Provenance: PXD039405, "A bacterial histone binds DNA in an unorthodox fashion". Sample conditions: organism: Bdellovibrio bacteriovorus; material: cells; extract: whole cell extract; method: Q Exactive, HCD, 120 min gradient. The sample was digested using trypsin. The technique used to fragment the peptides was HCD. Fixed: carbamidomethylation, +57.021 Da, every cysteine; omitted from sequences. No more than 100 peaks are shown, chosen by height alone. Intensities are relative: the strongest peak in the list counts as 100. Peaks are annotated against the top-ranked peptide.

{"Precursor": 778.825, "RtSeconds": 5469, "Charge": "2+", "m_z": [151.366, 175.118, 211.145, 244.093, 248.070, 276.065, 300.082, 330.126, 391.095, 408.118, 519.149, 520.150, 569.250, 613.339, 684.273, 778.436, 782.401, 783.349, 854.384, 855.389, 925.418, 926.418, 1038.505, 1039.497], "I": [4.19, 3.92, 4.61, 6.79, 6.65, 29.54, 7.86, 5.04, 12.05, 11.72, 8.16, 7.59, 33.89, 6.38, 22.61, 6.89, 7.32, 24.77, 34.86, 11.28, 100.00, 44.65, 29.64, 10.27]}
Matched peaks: 175.118 = y1, 569.250 = y4, 684.273 = y5, 783.349 = y6, 854.384 = y7, 925.418 = y8, 1038.505 = y9, 276.065 = b2, 391.095 = b3, 519.149 = b4, 248.070 = a2, 244.093 = internal DQ, 855.389 = y7 13C, 926.418 = y8 13C
Ranking:
* DCDQIAAVDAYCR | high
PTMs: only the fixed ones
Explained intensity: 84%
Cleavages seen: 9 of 12
Observed mass: 1555.635 Da